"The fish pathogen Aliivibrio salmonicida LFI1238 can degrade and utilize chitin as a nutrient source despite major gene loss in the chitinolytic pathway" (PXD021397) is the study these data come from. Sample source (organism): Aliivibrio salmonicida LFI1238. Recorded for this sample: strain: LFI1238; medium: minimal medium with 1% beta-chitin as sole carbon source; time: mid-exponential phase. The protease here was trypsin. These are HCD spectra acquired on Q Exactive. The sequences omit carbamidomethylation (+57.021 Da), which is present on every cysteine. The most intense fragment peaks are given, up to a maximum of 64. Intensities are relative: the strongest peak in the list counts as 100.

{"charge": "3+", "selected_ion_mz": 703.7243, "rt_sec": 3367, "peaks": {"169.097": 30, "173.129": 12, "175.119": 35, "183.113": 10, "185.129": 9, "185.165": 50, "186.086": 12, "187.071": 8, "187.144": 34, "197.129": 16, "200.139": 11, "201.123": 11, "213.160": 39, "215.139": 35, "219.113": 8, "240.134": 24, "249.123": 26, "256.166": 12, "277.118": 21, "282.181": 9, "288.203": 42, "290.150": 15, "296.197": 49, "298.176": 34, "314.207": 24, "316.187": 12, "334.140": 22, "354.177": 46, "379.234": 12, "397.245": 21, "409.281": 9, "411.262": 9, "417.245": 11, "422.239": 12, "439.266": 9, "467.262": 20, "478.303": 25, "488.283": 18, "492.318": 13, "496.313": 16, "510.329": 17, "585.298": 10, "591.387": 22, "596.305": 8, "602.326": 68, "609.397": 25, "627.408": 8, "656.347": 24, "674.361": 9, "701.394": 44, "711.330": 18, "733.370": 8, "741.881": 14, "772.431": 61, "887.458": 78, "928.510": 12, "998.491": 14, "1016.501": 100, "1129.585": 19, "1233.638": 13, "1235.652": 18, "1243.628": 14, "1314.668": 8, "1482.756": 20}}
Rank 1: VLTITVPAANIEDAVNAELR
P(correct): 0.99
PTMs: none
Formula: C92H157N25O31
Calculated mass: 2108.1477 Da
Share of listed intensity explained: 76%
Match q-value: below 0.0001
Protein match: Trigger factor (tig, B6EHK2)
Location: 14-33
Taxon: Aliivibrio salmonicida
Observed mass: 2108.151 Da
Residues whose order the peaks leave open: V1-L2, I4-V6, P7-A8
Annotated peaks: y9 at 1016.50; y8 at 887.46; y5 at 602.33; y7 at 772.43; a2 at 185.17; b3-H2O at 296.20; int. PAAN at 354.18; y6 at 701.39; y2 at 288.20; b2 at 213.16; int. LT at 215.14; y1 at 175.12; int. LT-CO at 187.14; int. TVP at 298.18; int. PA at 169.10; b6-H2O at 609.40; b3 at 314.21; int. PAA at 240.13; y14 at 1482.76; int. PAANI at 467.26; y10 at 1129.59; y4 at 488.28; b5-H2O at 510.33; int. VP at 197.13; y9-H2O at 998.49; y11 at 1243.63; y14++ at 741.88; int. TIT at 316.19; int. AN at 186.09; int. TV-CO at 173.13; y3 at 417.25; int. TV at 201.12; int. TV-H2O at 183.11; y5-NH3 at 585.30; b4-H2O at 409.28; int. ITVP at 411.26; y12 at 1314.67; y14-NH3++ at 733.37; b6 at 627.41; int. DA at 187.07; int. PAANIE at 596.31